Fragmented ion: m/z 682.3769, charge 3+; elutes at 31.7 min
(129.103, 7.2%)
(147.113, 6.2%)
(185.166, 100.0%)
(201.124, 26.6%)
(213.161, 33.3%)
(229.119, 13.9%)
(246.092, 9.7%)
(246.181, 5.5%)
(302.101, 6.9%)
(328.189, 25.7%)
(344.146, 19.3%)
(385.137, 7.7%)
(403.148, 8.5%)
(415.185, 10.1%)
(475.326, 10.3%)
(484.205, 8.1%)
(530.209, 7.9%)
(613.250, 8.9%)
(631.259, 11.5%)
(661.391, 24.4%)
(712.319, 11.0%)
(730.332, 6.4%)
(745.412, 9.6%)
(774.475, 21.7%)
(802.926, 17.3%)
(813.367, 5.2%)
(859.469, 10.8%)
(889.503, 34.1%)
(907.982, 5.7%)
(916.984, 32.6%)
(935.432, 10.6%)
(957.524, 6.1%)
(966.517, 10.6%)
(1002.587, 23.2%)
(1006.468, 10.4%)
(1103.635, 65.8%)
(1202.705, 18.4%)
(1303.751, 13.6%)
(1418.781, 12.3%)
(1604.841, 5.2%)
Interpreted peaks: {"185.166": "a2", "1103.635": "y10", "889.503": "y8", "213.161": "b2", "916.984": "y17²⁺", "201.124": "internal TV", "328.189": "b3", "661.391": "y6", "1002.587": "y9", "774.475": "y7", "344.146": "internal DID", "1202.705": "y11", "802.926": "y15²⁺", "229.119": "internal DI", "1303.751": "y12", "1418.781": "y13", "859.469": "y16²⁺", "966.517": "y18²⁺", "475.326": "y4", "415.185": "internal DIDA", "745.412": "y14²⁺", "403.148": "internal DADT", "129.103": "y1-H2O", "302.101": "internal DAD", "147.113": "y1", "907.982": "y17-H2O²⁺", "246.181": "y2", "1604.841": "y15"}
Candidates, best first:
- IVDIDADTVTLDLGETKVK | 99%
Modified residues: none
Molecular formula: C89H153N21O33
Monoisotopic mass: 2044.0940 Da
Precursor mass error: +7.3 ppm
Explained intensity: 85%
Bonds covered: 16 of 18
From protein: Sec translocon accessory complex subunit YajC (yajC, Q72B19)
Residues: 76-94
Stretches of unproven order: G14-E15, T16-K17

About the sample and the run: Species listed for the study: Nitratidesulfovibrio vulgaris str. Hildenborough and Methanococcus maripaludis S2. The sample: material: whole cells; medium: CCMA medium, anaerobic, 37 °C; time: stationary phase. The protein sample was treated with trypsin for digestion. Peptides were fragmented with HCD and the spectra were recorded on Orbitrap Exploris 480.